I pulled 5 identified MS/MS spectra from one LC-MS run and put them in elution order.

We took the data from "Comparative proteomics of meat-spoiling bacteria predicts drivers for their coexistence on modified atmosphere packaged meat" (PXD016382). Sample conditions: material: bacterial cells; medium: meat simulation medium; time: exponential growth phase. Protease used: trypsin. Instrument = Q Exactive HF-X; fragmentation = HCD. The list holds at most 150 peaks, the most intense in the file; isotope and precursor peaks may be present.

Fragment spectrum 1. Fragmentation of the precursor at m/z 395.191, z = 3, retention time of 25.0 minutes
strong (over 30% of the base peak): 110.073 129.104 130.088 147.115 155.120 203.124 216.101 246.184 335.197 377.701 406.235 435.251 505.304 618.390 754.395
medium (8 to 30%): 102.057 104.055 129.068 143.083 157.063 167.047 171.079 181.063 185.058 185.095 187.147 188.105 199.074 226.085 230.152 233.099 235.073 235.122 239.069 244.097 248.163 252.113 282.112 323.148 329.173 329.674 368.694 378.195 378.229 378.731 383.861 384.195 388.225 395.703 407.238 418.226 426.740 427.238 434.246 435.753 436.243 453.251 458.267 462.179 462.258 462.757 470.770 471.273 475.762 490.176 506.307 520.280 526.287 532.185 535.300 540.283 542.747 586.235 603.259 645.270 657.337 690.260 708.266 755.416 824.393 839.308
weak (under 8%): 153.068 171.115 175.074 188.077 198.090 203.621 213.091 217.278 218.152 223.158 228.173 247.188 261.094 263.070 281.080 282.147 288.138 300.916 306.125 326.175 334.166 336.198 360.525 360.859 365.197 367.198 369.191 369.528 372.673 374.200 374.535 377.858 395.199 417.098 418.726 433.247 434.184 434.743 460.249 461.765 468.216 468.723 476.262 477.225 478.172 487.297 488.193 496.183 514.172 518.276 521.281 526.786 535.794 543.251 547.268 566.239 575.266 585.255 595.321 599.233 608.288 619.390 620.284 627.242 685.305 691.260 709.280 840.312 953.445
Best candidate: VMENDHPDVK
Certainty: very strong, 99%
Elemental formula: C49H78N14O18S | Intensity explained: 21%
Fragment ions:
E immonium	102.057
M immonium	104.055
H immonium	110.073
y1-H2O	129.104
y1-NH3	130.088
y1	147.115
a2	203.124
y2-H2O	228.173
y2	246.184
y2 isotope	247.188
y4	458.267
y8-H2O++	468.216
y8++	477.225
y9++	542.747
y9++ isotope	543.251
y5	595.321
y7	824.393
y8	953.445

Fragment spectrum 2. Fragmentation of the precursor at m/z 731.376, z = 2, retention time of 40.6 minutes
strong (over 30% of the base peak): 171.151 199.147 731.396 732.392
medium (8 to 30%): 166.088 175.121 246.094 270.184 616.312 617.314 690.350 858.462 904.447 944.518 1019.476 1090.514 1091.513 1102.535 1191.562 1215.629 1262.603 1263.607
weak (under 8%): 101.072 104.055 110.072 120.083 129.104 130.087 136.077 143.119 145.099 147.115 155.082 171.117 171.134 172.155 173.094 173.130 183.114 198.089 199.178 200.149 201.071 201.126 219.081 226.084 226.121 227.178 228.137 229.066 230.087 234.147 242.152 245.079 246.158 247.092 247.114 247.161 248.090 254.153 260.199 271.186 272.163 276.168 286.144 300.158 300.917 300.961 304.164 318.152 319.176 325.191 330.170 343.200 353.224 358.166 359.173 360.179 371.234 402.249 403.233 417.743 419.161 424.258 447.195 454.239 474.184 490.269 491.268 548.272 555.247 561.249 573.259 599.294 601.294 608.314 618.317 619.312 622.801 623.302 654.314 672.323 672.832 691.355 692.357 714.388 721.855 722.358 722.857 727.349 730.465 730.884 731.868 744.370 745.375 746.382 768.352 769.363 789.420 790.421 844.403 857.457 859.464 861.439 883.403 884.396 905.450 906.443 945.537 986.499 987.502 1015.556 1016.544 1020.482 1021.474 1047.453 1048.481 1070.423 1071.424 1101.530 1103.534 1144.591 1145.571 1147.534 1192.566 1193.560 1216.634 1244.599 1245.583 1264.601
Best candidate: VM[Oxidation]AEAPTTELVER
Certainty: strong, 90%
Elemental formula: C61H104N16O23S | Intensity explained: 10%
Fragment ions:
M immonium	104.055
y1	175.121
b2-CH4SO	183.114
b2	247.114
b3-CH4SO	254.153
y2	304.164
b3	318.152
y3	403.233
b4	447.195
y11++	608.314
precursor-H2O++	722.358
precursor-H2O++ isotope	722.857
y8	944.518
y9	1015.556
y10	1144.591
y11	1215.629
y11 isotope	1216.634

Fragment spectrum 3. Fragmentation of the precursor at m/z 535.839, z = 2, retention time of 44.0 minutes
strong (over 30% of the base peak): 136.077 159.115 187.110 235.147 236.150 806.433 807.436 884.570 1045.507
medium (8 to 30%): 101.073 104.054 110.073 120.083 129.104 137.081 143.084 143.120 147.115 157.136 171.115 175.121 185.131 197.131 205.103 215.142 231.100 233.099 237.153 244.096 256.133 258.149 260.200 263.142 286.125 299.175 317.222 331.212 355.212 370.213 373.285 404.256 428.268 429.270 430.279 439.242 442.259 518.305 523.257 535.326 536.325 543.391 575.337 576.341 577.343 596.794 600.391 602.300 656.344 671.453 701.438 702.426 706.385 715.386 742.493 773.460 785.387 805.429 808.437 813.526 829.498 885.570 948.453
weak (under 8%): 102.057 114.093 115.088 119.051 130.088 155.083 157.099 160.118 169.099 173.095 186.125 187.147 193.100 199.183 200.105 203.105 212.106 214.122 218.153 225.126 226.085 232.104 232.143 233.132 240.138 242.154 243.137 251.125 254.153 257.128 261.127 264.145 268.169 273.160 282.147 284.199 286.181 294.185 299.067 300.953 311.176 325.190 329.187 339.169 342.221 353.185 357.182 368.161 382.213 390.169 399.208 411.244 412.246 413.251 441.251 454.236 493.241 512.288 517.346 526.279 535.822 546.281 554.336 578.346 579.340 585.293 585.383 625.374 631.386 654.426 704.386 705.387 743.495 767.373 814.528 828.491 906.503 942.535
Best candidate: SVAAAQGILIK
Certainty: very strong, 99%
Elemental formula: C48H87N13O14 | Intensity explained: 24%
Fragment ions:
Q immonium	101.073
y1-H2O	129.104
y1-NH3	130.088
y1	147.115
a2	159.115
a2 isotope	160.118
b2-H2O	169.099
b2	187.110
internal AAA	214.122
b3-H2O	240.138
internal VAA	242.154
internal AQG	257.128
b3	258.149
y2	260.200
internal GIL	284.199
internal QGI	299.175
b4-H2O	311.176
b4	329.187
internal AQGI	370.213
y3	373.285
b5-H2O	382.213
y5	543.391
y6-NH3	654.426
y6	671.453
y7	742.493
y7 isotope	743.495
y8	813.526
y8 isotope	814.528
y9	884.570
y9 isotope	885.570
Probable second peptide in the scan: YVTEFPGVR, charge 2, m/z 534.29; its peaks: y1 175.121, b2 263.142, y3 331.212, y4 428.268, y5 575.337, y6 704.386, y7 805.429

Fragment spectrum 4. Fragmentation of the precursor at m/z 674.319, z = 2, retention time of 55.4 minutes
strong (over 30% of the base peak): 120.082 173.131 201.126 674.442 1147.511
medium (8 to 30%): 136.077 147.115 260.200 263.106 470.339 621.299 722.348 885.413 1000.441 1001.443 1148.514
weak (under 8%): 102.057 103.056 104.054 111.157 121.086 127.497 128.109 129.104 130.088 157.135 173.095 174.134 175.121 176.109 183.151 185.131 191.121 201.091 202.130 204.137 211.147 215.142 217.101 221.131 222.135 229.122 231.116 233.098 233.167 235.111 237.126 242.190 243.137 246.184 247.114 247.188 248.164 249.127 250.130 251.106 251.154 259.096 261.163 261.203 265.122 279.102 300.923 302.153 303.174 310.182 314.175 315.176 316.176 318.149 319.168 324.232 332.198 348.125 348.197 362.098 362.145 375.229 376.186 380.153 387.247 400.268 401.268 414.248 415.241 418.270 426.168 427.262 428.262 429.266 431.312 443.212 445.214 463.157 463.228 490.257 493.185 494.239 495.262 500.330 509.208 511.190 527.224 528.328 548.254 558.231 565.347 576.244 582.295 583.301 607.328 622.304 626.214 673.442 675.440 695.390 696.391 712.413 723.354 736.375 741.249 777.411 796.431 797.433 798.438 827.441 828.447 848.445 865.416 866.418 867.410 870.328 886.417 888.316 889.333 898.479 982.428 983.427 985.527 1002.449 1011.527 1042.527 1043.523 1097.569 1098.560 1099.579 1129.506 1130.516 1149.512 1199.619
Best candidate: SLFDYTMDDIK
Certainty: very strong, 99%
Elemental formula: C60H90N12O21S | Intensity explained: 67%
Fragment ions:
M immonium	104.054
F immonium	120.082
F immonium isotope	121.086
y1-H2O	129.104
y1-NH3	130.088
Y immonium	136.077
y1	147.115
a2	173.131
a2 isotope	174.134
b2	201.126
b2 isotope	202.130
internal DI	229.122
internal TM	233.098
internal LF-CO	233.167
internal FD-CO	235.111
internal YT-CO	237.126
y2-H2O	242.190
internal DY-CO	251.106
y2	260.200
internal LF	261.163
y2 isotope	261.203
internal FD	263.106
internal YT	265.122
internal DY	279.102
internal TMD	348.125
b3	348.197
y3	375.229
internal DYT	380.153
internal FDY	426.168
y7++	443.212
b4-H2O	445.214
internal TMDD	463.157
b4	463.228
y4	490.257
internal DYTM	511.190
internal FDYT	527.224
y5	621.299
y5 isotope	622.304
y6	722.348
y6 isotope	723.354
y7-H2O	867.410
y7	885.413
y7 isotope	886.417
y8-H2O	982.428
y8-H2O isotope	983.427
y8	1000.441
y8 isotope	1001.443
y8 2nd isotope	1002.449
y9-H2O	1129.506
y9-H2O isotope	1130.516
y9	1147.511
y9 isotope	1148.514
y9 2nd isotope	1149.512
Probable second peptide in the scan: FTSDVTLSYQGK, charge 2, m/z 673.35; its peaks: y2 204.137, b2 249.127, y3 332.198, y4 495.262, y5 582.295, y7 796.431

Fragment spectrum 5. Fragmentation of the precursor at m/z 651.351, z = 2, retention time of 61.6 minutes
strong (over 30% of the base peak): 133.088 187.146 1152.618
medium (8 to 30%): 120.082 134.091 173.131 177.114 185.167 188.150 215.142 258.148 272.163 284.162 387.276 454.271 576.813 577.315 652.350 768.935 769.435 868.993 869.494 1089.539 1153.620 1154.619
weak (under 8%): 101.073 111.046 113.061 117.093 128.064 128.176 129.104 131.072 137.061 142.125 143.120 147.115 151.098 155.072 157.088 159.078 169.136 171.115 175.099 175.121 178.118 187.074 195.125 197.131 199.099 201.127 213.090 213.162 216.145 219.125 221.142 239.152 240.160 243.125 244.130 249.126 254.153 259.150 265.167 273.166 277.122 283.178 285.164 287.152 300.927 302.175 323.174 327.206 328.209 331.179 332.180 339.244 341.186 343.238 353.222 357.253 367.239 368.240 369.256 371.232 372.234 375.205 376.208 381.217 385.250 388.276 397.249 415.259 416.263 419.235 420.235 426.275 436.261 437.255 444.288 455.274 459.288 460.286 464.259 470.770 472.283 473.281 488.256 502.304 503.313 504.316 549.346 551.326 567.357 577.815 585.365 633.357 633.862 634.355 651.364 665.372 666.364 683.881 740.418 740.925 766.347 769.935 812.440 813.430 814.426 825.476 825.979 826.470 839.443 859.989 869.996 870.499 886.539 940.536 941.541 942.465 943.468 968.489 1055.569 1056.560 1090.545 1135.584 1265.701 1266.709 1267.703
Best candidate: LVFEFDGISFK
Certainty: strong, 90%
Elemental formula: C64H92N12O17 | Intensity explained: 8%
Fragment ions:
F immonium	120.082
y1-H2O	129.104
y1	147.115
a2	185.167
b2	213.162
y3	381.217
y5	551.326
y7	813.430
y8	942.465
y8 isotope	943.468
y9	1089.539
y9 isotope	1090.545
Probable second peptide in the scan: TLSLGLTIPDKFYDLVR, charge 3, m/z 651.04; its peaks: y1 175.121, b2 215.142, b3 302.175, y3 387.276, b4 415.259, b5 472.283, y4 502.304, b6 585.365, y5 665.372, y6 812.440, y7 940.536, y8 1055.569, y9 1152.618, y10 1265.701